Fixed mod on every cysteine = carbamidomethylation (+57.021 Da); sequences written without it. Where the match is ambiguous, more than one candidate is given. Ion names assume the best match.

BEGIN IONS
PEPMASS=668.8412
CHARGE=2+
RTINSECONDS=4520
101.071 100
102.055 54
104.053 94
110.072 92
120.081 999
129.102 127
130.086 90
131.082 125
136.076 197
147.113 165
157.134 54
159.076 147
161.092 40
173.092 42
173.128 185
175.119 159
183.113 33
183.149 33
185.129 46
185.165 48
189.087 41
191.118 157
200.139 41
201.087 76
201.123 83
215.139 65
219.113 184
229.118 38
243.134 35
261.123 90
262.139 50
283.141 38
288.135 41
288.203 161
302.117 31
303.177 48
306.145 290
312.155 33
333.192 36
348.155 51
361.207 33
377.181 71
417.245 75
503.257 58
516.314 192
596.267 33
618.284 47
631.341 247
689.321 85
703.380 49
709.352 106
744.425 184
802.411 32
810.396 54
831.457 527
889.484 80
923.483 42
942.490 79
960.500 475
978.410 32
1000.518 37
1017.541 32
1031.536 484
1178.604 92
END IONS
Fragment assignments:
  175.119 y1
  288.203 y2
  417.245 y3
  516.314 y4
  631.341 y5
  744.425 y6
  831.457 y7
  960.500 y8
  1031.536 y9
  1178.604 y10
  159.076 b2
  306.145 b3
  377.181 b4
  942.490 y8-H2O
  288.135 b3-H2O
  131.082 a2
  173.092 internal AE-CO
  173.128 internal SI-CO
  183.113 internal SI-H2O
  191.118 internal AF-CO
  201.087 internal AE
  201.123 internal SI
  215.139 internal EL-CO
  219.113 internal AF
  229.118 internal ID
  243.134 internal EL
  348.155 internal FAE
  102.055 immonium E
  120.081 immonium F
Candidate: SAFAESIDVELR - high, 99%
Mods: none
Calculated mass: 1335.6670 Da
Precursor error: +0.6 ppm
Matched intensity: 71%
Backbone bonds with an ion: 10 of 11
Protein match: Periplakin (PPL, O60437)
Residues: 1369-1380
Protein's organism: Homo sapiens
Measured neutral mass: 1335.668 Da
Residues whose order the peaks leave open: S1-A2

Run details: Organism: Homo sapiens. Experimental condition: material: saliva; clinical group: healthy; fraction: 5. Peptides were fragmented with HCD.